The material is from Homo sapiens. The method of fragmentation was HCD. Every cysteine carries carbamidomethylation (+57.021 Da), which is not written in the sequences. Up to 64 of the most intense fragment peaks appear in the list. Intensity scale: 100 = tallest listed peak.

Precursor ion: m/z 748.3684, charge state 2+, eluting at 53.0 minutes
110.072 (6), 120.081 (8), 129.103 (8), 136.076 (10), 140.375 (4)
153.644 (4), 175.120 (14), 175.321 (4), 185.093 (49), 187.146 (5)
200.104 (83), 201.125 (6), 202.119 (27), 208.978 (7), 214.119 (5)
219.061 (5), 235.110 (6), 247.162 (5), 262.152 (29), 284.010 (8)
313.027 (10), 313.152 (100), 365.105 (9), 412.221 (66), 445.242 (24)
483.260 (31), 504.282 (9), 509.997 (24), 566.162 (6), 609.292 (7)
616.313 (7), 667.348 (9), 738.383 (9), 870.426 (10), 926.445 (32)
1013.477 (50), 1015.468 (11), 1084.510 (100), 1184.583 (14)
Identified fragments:
- 175.12: y(1)+ +R
- 262.15: y(2)+ +S
- 504.28: y(4)+ +LE
- 667.35: y(5)+ +Y
- 738.38: y(6)+ +A
- 926.45: y(8)+ +GM
- 1013.48: y(9)+ +S
- 1084.51: y(10)+ +A
- 185.09: b(2)+ +(ac)-AA
- 313.15: b(3)+ +Q
- 412.22: b(4)+ +V
- 483.26: b(5)+ +A
- 200.10: int AQ
- 235.11: int AY
- 136.08: Imm-Y
Sequences that fit:
1) (ac)-AAQVASGMAYLESR (very high)
Mods: acetylation on the N-terminus | Calculated monoisotopic mass: 1494.7137 Da | Precursor mass error: +5.7 ppm | Source protein: Tyrosine-protein kinase FRK (FRK, P42685) | Location: 335-348 | Species: Homo sapiens | Neutral mass: 1494.722 Da | Order taken from the database: A1-A2, G7-M8, L11-E12